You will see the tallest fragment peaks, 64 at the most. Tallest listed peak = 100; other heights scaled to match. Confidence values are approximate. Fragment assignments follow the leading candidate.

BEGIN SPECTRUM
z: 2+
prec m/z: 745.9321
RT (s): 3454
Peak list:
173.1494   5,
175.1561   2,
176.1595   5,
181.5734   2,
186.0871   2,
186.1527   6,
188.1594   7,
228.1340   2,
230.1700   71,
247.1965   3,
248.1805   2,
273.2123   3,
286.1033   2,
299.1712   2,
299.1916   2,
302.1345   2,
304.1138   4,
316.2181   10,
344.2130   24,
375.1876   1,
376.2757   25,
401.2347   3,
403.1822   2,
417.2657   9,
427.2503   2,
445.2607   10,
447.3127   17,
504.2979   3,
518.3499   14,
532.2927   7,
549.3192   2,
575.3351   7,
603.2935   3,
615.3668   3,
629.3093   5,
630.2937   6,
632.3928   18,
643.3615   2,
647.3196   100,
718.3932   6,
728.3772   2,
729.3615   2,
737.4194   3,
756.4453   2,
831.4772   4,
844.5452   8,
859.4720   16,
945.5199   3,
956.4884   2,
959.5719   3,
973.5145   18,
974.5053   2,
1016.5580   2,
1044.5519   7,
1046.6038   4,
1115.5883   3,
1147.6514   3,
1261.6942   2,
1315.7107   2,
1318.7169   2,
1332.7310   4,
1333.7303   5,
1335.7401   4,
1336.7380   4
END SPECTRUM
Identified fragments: int NA 186.0871; int IN 228.1340; intact tag 230.1700; int TSD-H2O 286.1033; int INA 299.1712; int SDV 302.1345; int TSD 304.1138; a1 316.2181; b1 344.2130; y1 376.2757; int TSDV 403.1822; a2 417.2657; b2-H2O 427.2503; b2 445.2607; y2 447.3127; a3 504.2979; y3 518.3499; b3 532.2927; y4-NH3 615.3668; b4-H2O 629.3093; b4-NH3 630.2937; y4 632.3928; b4 647.3196; b5-H2O 728.3772; b5-NH3 729.3615; p-NH3 2+ 737.4194; a6 831.4772; y6 844.5452; b6 859.4720; a7 945.5199; b7-NH3 956.4884; y7 959.5719; b7 973.5145; a8 1016.5580; b8 1044.5519; y8 1046.6038; b9 1115.5883; y9 1147.6514
Sequence: (tmt)-NTSDVINAAK(tmt), 99%
PTMs: a TMT 6/10/11-plex tag on the N-terminus and a TMT 6/10/11-plex tag on K10; Elemental formula: C58[13C]8H113N15[15N]2O21; Precursor mass error: -0.6 ppm; Explained intensity: 83%; Stretches of unproven order: V5-I6

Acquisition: The biological material was derived from Mus musculus. Sample details: strain: C57BL/6J background; material: hippocampus; time: postnatal day 20; extract: total proteome (phospho-enrichment flow-through), high-pH reversed-phase fraction; tmt mix: 5 control and 5 Ndr1/2 double knockout hippocampi; fraction: high-pH fraction 4. The digestion used trypsin. MS instrument: Orbitrap Eclipse | fragmentation: HCD.